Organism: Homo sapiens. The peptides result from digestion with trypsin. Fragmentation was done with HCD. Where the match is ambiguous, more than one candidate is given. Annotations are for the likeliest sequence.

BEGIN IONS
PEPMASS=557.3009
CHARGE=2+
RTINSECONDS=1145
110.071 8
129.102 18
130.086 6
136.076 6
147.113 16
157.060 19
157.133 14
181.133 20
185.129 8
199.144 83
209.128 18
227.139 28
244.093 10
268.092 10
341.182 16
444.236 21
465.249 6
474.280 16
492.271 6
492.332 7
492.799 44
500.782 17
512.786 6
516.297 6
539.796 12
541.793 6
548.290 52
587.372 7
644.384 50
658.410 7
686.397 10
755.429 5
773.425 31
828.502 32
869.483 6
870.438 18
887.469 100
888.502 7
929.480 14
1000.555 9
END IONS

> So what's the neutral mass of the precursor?
Neutral mass: 1112.587 Da; formula: (m/z − 1.00728) × 2.

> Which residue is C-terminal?
K (lysine).

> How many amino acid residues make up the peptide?
10 amino acid residues.

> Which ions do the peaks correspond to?
129.102 y1-H2O | 130.086 y1-NH3 | 147.113 y1 | 199.144 a2 | 209.128 b2-H2O | 227.139 b2 | 244.093 internal NE | 341.182 b3 | 444.236 y8 2+ | 474.280 y4 | 492.271 y9-NH3 2+ | 500.782 y9 2+ | 548.290 precursor-H2O 2+ | 587.372 y5 | 644.384 y6 | 755.429 y7-H2O | 773.425 y7 | 870.438 y8-NH3 | 887.469 y8 | 1000.555 y9

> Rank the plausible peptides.
[Acetyl]-ALNEGINRGK 99%